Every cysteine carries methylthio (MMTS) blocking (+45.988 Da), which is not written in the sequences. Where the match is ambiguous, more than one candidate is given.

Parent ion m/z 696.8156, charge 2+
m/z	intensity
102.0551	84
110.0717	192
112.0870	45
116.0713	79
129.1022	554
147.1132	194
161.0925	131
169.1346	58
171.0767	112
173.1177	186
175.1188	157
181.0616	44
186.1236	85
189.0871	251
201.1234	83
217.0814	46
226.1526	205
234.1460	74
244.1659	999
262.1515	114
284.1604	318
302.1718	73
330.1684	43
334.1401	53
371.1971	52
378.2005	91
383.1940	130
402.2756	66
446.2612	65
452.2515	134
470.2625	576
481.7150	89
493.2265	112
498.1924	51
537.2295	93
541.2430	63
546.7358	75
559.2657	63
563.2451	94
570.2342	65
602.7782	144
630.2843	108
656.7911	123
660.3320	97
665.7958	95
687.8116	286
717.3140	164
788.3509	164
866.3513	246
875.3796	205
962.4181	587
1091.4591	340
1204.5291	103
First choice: TSLESSASHDGSSK
Confidence in the match: 0.99
Lower-ranked matches: none in contention
Mods: none
Elemental formula: C54H89N17O26
Calculated mass: 1391.6165 Da
Precursor error: +0.1 ppm
Protein: DENN domain containing 4A (DENND4A, A0A8V0Z3U9)
Protein positions: 1401-1414
Neutral mass: 1391.617 Da
Order not shown by the fragments: T1-S2, G11-S12
Fragment ions:
962.4181: y10
129.1022: y1-H2O
1091.4591: y11
284.1604: b3-H2O
687.8116: precursor-H2O 2+
189.0871: b2
875.3796: y9
147.1132: y1
110.0717: H immonium
717.3140: y7
788.3509: y8
602.7782: y12 2+
161.0925: a2
493.2265: y5
171.0767: b2-H2O
630.2843: y6
1204.5291: y12
537.2295: y11-H2O 2+
378.2005: y4
481.7150: y10 2+
102.0551: E immonium
201.1234: SL internal
234.1460: y2
302.1718: b3
217.0814: ES internal
330.1684: SLE internal

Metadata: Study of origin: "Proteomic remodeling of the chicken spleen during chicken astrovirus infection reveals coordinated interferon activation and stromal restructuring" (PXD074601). The sample derives from Gallus gallus. Experimental condition: strain: specific-pathogen-free White Leghorn; material: spleen; time: 4 days post-infection. The enzyme used for digestion was trypsin. The experiment used Q Exactive as its mass spectrometer.